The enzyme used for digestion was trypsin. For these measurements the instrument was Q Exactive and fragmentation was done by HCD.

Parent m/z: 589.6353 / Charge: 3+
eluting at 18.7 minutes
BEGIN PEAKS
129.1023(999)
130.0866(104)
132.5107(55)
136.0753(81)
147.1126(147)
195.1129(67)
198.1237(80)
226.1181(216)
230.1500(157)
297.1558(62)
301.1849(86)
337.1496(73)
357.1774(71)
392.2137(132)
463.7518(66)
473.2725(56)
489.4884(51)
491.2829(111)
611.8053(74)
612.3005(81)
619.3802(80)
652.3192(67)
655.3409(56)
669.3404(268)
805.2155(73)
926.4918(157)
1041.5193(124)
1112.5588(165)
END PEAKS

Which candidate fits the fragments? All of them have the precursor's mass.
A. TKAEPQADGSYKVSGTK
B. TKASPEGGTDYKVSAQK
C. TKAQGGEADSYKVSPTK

(A)
The matched b and y ions number 12 for A, 3 for B and 3 for C.

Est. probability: 99%
Interpreted peaks:
ion	m/z
y1	147.1126
y4	392.2137
y5	491.2829
y6	619.3802
y9	926.4918
y9^2	463.7518
y10	1041.5193
y11	1112.5588
y13^2	669.3404
b2	230.1500
b3	301.1849
b6	655.3409
y1-H2O	129.1023
y1-NH3	130.0866
y5-H2O	473.2725
y12-H2O^2	611.8053
y12-NH3^2	612.3005
int(PQ-CO)	198.1237
int(PQ)	226.1181
int(PQA)	297.1558
immonium Y	136.0753